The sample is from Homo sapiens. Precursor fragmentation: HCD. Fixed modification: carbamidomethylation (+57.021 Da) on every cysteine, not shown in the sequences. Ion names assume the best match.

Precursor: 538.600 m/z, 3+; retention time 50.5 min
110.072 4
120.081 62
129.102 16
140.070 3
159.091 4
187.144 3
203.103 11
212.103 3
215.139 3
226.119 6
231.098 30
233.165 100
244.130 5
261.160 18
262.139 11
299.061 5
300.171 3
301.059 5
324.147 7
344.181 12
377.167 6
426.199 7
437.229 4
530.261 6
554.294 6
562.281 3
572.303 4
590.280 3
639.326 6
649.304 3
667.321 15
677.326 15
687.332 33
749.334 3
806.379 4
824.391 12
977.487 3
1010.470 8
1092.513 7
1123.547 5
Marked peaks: imm(H) 110.072, imm(F) 120.081, imm(W) 159.091, int IT-CO 187.144, int TE-CO 203.103, int PN 212.103, int IT 215.139, int TE 231.098, a2 233.165, y2-H2O 244.130, b2 261.160, y2 262.139, int IW 300.171, int WH 324.147, int ITE 344.181, y3 377.167, int PNVD 426.199, int IWH 437.229, int TEIW 530.261, int PNVDK 554.294, y9++ 562.281, y5 590.280, y11++ 677.326, y6 687.332, y7-H2O 806.379, y7 824.391, y8 1010.470, y9 1123.547
ID: FITEIWHPNVDKN[+0.9840]
Est. probability: 90%
Not ruled out: nothing close
Mods: deamidation on N13 | Calculated monoisotopic mass: 1612.7886 Da | Explained intensity: 84% | Bonds covered: 8 of 12 | Protein match: Ubiquitin-conjugating enzyme E2 G1 (UBE2G1, P62253) | Species: Homo sapiens | Precursor neutral mass: 1612.778 Da